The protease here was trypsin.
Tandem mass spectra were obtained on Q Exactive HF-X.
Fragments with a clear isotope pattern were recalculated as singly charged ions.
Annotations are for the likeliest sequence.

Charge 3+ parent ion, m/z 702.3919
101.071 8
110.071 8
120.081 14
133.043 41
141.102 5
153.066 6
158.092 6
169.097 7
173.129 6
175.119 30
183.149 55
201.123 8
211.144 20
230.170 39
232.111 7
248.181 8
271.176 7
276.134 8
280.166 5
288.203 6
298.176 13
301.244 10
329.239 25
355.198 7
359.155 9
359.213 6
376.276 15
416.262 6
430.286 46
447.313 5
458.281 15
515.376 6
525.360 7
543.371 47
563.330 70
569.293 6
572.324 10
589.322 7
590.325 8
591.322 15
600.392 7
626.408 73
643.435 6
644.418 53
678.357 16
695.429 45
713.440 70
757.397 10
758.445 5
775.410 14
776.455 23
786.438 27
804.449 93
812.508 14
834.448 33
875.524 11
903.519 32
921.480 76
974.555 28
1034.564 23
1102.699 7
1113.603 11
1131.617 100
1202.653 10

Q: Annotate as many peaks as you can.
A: 175.119 y1, 288.203 y2, 416.262 y3, 563.330 y4, 678.357 y5, 834.448 y7, 921.480 y8, 1034.564 y9, 1131.617 y10, 1202.653 y11, 329.239 b1, 430.286 b2, 543.371 b3, 644.418 b4, 804.449 b5, 903.519 b6, 974.555 b7, 158.092 y1-NH3, 271.176 y2-NH3, 1113.603 y10-H2O, 525.360 b3-H2O, 626.408 b4-H2O, 786.438 b5-H2O, 301.244 a1, 515.376 a3, 776.455 a5, 875.524 a6, 141.102 int(AP-CO), 169.097 int(AP), 173.129 int(LS-CO), 183.149 int(PL-CO), 201.123 int(LS), 211.144 int(PL), 276.134 int(FQ), 280.166 int(PLS-H2O), 298.176 int(PLS), 355.198 int(PLSG), 359.155 int(SGVD), 569.293 int(PLSGVD), 101.071 imm(Q), 120.081 imm(F), 133.043 imm(C(cam)), 230.170 cleaved tag

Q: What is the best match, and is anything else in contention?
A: (+229.16)-VTLTC(+57.02)VAPLSGVDFQLR
Match confidence: almost certain

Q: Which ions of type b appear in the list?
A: b1, b2, b3, b4, b5, b6 and b7.